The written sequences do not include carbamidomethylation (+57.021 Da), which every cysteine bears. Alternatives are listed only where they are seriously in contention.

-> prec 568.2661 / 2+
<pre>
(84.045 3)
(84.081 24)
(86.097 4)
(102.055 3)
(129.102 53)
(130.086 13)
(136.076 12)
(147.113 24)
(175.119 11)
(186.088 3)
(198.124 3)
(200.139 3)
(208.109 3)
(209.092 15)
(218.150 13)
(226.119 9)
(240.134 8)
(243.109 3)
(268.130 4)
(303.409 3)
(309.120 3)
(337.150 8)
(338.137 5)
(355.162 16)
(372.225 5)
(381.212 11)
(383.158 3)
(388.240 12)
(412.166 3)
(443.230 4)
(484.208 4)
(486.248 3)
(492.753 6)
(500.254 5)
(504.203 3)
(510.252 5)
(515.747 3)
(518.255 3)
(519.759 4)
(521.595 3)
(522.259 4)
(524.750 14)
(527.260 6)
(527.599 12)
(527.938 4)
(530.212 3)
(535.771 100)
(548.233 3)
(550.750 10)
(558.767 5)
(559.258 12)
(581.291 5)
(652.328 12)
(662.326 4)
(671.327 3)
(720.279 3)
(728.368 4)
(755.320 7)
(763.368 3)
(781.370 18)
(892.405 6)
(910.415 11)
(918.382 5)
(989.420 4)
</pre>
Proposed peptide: N(-17.03)KEEAAEYAK (fairly high, 90%)
Molecular formula: C49H74N12O19
Theoretical neutral mass: 1134.5193 Da
Bond coverage: 9 of 9
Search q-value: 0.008
Species: Homo sapiens
Stretches of unproven order: none
Fragment matches:
- imm. E-18, 84.045
- imm. K-17, 84.081
- imm. E, 102.055
- y1-18, 129.102
- y1-17, 130.086
- imm. Y, 136.076
- y1, 147.113
- a2, 198.124
- y2-18, 200.139
- b2-18, 208.109
- b2-17, 209.092
- y2, 218.150
- b2, 226.119
- b3-18, 337.150
- b3-17, 338.137
- b3, 355.162
- y3, 381.212
- b4, 484.208
- y4, 510.252
- y9^2, 519.759
- parent-18^2, 559.258
- y5, 581.291
- y6, 652.328
- b7, 755.320
- y7-18, 763.368
- y7, 781.370
- y8-18, 892.405
- y8, 910.415
- b8, 918.382
- b9, 989.420

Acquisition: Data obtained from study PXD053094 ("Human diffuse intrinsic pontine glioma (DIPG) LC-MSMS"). The sample was sourced from Homo sapiens. Sample details: material: anti-Flag immunoprecipitate from whole-cell lysate; extract: Flag affinity pull-down, SDS-PAGE gel bands. Cleavage enzyme: trypsin. MS instrument: Q Exactive HF | fragmentation: HCD.